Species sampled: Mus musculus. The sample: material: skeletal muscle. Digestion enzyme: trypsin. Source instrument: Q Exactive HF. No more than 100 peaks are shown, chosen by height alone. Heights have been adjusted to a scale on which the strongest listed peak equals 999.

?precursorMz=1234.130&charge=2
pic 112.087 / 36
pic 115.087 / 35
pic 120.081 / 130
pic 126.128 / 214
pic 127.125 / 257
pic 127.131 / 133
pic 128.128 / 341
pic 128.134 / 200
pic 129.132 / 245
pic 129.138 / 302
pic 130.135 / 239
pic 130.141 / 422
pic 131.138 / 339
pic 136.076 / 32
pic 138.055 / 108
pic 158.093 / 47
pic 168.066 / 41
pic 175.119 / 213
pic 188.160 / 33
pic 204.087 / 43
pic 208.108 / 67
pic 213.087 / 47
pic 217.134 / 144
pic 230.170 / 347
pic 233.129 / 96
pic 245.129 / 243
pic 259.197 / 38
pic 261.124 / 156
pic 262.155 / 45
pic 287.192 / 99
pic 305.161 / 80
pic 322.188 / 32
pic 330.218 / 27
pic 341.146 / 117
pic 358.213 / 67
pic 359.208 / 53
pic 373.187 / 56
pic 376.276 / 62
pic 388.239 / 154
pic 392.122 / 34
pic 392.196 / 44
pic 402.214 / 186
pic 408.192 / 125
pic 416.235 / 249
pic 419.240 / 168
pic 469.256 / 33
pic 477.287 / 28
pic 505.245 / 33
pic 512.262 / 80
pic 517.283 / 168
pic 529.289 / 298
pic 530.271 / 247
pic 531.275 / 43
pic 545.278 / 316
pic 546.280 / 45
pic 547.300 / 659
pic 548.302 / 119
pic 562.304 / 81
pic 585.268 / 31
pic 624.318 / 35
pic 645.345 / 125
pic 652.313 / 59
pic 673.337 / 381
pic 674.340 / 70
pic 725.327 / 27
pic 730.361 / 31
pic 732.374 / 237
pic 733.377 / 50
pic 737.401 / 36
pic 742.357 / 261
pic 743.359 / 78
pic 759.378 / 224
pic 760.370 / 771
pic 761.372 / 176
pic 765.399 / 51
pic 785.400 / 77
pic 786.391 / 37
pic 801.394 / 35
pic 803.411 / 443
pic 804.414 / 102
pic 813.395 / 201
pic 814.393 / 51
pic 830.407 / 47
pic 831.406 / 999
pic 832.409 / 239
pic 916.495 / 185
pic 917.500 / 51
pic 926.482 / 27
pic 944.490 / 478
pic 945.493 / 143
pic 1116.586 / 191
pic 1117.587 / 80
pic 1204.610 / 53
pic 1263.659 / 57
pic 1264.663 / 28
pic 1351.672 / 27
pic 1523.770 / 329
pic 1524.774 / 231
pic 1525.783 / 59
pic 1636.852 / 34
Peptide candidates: {"[TMT6plex]-GEEQSAIPYFPFIPDQPFR": "secure"}
Mods: a TMT 6/10/11-plex tag on the N-terminus; Molecular formula: C114[13C]4H168N25[15N]O32; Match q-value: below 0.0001; Neutral mass: 2466.245 Da; Residues whose order the peaks leave open: P8-Y9, P11-I13, P14-D15
Matched peaks: y1 175.119 | y2 322.188 | y3 419.240 | y4 547.300 | y6 759.378 | y9 1116.586 | y10 1263.659 | y12 1523.770 | y13 1636.852 | b1 287.192 | b2 416.235 | b3 545.278 | b4 673.337 | b5 760.370 | b6 831.406 | b7 944.490 | b9 1204.610 | b10 1351.672 | y1-NH3 158.093 | y2-NH3 305.161 | y3-NH3 402.214 | y4-H2O 529.289 | y4-NH3 530.271 | b5-H2O 742.357 | b6-H2O 813.395 | b7-H2O 926.482 | a1 259.197 | a2 388.239 | a3 517.283 | a4 645.345 | a5 732.374 | a6 803.411 | a7 916.495 | internal PD 213.087 | internal FP-CO 217.134 | internal PY-CO 233.129 | internal FP 245.129 | internal PY 261.124 | internal PDQ 341.146 | internal PFI 358.213 | internal QPF 373.187 | internal FPF 392.196 | internal PYF 408.192 | internal PYFP 505.245 | internal PDQPF 585.268 | internal PYFPF 652.313 | internal PYFPFI 765.399 | imm R-NH3 112.087 | imm F 120.081 | imm Y 136.076 | tag ion 230.170 | reporter ion 126.128 | reporter ion 127.125 | reporter ion 127.131 | reporter ion 128.128 | reporter ion 128.134 | reporter ion 129.132 | reporter ion 129.138 | reporter ion 130.135 | reporter ion 130.141 | reporter ion 131.138 | y4-NH3+i 531.275 | b3+i 546.280 | y4+i 548.302 | b4+i 674.340 | a5+i 733.377 | b5-H2O+i 743.359 | b5+i 761.372 | a6+i 804.414 | b6-H2O+i 814.393 | b6+i 832.409 | a7+i 917.500 | b7+i 945.493 | y9+i 1117.587 | y10+i 1264.663 | y12+i 1524.774 | y12+2i 1525.783